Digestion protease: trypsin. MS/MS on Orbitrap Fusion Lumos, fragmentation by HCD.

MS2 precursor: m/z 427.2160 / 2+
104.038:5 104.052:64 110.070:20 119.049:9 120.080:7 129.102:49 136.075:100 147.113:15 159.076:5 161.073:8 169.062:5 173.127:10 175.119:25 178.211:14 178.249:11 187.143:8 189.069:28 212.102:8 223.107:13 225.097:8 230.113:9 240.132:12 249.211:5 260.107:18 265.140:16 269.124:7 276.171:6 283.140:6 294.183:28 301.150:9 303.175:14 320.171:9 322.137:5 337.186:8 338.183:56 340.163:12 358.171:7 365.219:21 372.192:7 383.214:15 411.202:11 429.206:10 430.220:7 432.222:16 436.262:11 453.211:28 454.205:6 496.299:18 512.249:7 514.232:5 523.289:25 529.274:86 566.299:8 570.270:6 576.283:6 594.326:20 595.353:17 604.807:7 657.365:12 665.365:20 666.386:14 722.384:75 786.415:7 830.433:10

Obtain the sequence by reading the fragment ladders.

Precursor record: m/z 427.2160 | charge 2+ | neutral mass 852.417 Da.

y ladder from the C-terminus, baseline water + proton = 19.018:
y1 147.113: +128.095 = K
y2 294.183: +147.070 = F
y3 365.219: +71.036 = A
y4 436.262: +71.043 = A
y5 523.289: +87.027 = S
y6 594.326: +71.037 = A
y7 665.365: +71.039 = A
y8 722.384: +57.019 = G
Final y -> MH+: 131.04 = M

b ladder from the N-terminus, baseline proton = 1.007:
b2 189.069: +188.062 = a gap that could be G + M, or S + T
b3 260.107: +71.038 = A

The peptide assignment is MGAASAAFK, for which the calculated mass is 852.416 Da.

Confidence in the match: high
Assignments: y1 at 147.113, y2 at 294.183, y3 at 365.219, y4 at 436.262, y5 at 523.289, y6 at 594.326, y7 at 665.365, y8 at 722.384, b2 at 189.069, b3 at 260.107, y1-H2O at 129.102, y2-H2O at 276.171, a2 at 161.073, int(AAS-H2O) at 212.102, int(AAS) at 230.113, int(AASA) at 301.150, immonium M at 104.052, immonium F at 120.080
Likely interfering peptide: YSLHSYATEKPEGAR, 4+, precursor 427.96. Ions: y1 at 175.119, y4 at 432.222, y5 at 529.274, y6 at 657.365, y7 at 786.415